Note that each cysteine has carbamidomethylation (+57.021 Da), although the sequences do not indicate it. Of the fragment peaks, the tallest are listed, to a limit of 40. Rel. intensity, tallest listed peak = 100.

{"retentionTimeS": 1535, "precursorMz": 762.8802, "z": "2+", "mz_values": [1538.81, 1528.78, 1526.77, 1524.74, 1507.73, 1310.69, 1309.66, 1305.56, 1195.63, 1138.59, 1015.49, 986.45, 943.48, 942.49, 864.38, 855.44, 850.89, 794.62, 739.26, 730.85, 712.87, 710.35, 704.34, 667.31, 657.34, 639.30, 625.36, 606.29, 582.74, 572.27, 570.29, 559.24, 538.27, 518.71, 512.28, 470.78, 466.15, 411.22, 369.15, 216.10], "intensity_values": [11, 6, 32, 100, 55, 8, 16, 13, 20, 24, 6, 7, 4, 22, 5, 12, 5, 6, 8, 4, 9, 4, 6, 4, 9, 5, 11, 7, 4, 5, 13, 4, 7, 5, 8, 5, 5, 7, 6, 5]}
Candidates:
* TNNGPVSTELTYTK (0.99)
PTMs: none | Calculated monoisotopic mass: 1523.7468 Da | Share of listed intensity explained: 27% | Bond coverage: 8 of 13 | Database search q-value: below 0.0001 | Protein: Uncharacterized protein (Fjoh_2059, A5FI83) | Observed mass: 1523.746 Da | Order taken from the database: T1-N2, P5-V6, T8-E9, Y12-K14
Fragment matches: 216.10 b2, 369.15 b4-18, 411.22 y3, 512.28 y4, 625.36 y5, 855.44 y7, 942.49 y8, 1138.59 y10, 1195.63 y11, 1309.66 y12

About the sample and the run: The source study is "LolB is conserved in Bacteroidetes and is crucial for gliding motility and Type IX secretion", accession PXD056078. The sample originates from Flavobacterium johnsoniae. The protease here was trypsin. Acquisition instrument: timsTOF Pro.